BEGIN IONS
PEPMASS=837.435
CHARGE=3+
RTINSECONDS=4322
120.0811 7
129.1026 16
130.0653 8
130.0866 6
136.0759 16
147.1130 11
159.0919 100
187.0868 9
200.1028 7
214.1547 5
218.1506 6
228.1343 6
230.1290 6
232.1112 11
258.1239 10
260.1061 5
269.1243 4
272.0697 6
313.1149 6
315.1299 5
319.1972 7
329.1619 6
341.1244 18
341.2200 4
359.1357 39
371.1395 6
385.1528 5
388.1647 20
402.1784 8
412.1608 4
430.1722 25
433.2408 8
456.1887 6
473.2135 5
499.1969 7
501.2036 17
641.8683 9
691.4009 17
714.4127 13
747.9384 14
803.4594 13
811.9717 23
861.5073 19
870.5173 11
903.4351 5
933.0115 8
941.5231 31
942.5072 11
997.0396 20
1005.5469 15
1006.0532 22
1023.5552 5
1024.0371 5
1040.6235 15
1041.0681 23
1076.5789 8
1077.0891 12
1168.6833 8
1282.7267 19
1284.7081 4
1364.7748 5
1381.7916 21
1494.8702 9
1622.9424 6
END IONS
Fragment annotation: 147.1130 is y1 +K | 218.1506 is y2 +A | 319.1972 is y3 +T | 433.2408 is y4 +N | 714.4127 is y7 +PAI | 870.5173 is y8 +R | 1040.6235 is y10 +GI | 1168.6833 is y11 +Q | 1282.7267 is y12 +N | 641.8683 is y12^2+ | 1381.7916 is y13 +V | 691.4009 is y13^2+ | 1494.8702 is y14 +I | 747.9384 is y14^2+ | 1622.9424 is y15 +Q | 811.9717 is y15^2+ | 861.5073 is y16^2+ +V | 941.5231 is y17^2+ +C(+57.02) | 1005.5469 is y18^2+ +Q | 1041.0681 is y19^2+ +A | 1076.5789 is y20^2+ +A | 359.1357 is b3 +GDW | 430.1722 is b4 +A | 501.2036 is b5 +A | 129.1026 is y1-18 | 130.0866 is y1-17 | 1364.7748 is y13-17 | 803.4594 is y15-17^2+ | 933.0115 is y17-17^2+ | 997.0396 is y18-17^2+ | 341.1244 is b3-18 | 412.1608 is b4-18 | 402.1784 is a4 | 473.2135 is a5 | 200.1028 is int. AQ | 228.1343 is int. VQ | 230.1290 is int. WA-28 | 232.1112 is int. C(+57.02)V-28 | 258.1239 is int. WA | 260.1061 is int. C(+57.02)V | 329.1619 is int. WAA | 341.2200 is int. VQI | 388.1647 is int. QC(+57.02)V | 159.0919 is imm. W | 1006.0532 is y18^2+ M+1 | 1077.0891 is y20^2+ M+1
Sequence: GDWAAQC(+57.02)VQIVNQGIRPAINTAK
Chance of being right: 0.99
Elemental formula: C108H176N34O33S | Theoretical neutral mass: 2509.2860 Da | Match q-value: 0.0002

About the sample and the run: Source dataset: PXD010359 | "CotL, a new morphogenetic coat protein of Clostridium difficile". Origin (species): Clostridioides difficile 630. Enzymatic digestion was performed using trypsin. The fragmentation method was HCD, and the measurements were made on Q Exactive HF.